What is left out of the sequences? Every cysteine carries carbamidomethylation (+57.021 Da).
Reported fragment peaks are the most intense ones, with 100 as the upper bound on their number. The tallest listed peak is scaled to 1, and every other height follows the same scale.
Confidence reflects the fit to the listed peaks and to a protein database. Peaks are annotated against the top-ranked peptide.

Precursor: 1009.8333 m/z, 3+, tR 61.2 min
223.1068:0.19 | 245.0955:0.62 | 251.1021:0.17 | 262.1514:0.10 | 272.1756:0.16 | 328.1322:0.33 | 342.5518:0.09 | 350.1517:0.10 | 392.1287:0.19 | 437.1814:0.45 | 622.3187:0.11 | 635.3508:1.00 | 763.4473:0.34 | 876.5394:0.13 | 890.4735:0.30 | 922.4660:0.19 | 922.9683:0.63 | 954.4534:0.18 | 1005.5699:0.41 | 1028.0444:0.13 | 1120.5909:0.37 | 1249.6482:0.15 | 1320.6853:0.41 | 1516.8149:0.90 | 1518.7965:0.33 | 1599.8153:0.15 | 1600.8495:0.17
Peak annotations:
ion	m/z
y2	262.1514
y5	635.3508
y6	763.4473
y7	876.5394
y8	1005.5699
y9	1120.5909
y10	1249.6482
y11	1320.6853
y13	1516.8149
y16++	954.4534
b2	251.1021
b3	437.1814
y16-CH4SO++	922.4660
a2	223.1068
int. PM[Oxidation]	245.0955
int. YW	350.1517
int. PM[Oxidation]M[Oxidation]	392.1287
Proposed peptides:
1) SYWLSTTAPLPM[Oxidation]M[Oxidation]PVAEDEIKPYISR (highly likely, 90%)
Monoisotopic mass: 3026.4769 Da
Precursor mass error: +0.4 ppm
Source protein: Collagen alpha-2(IV) chain (COL4A2, P08572)
Location: 1564-1589
Order taken from the database: S1-Y2, L4-L10, P11-M13, P14-V15, P22-I24, S25-R26

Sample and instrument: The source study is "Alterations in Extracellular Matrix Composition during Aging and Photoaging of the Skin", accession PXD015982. The sample is from Homo sapiens. Recorded for this sample: material: skin, forearm (sun-exposed). Proteolysis was carried out with trypsin. Instrument used: LTQ Orbitrap Velos.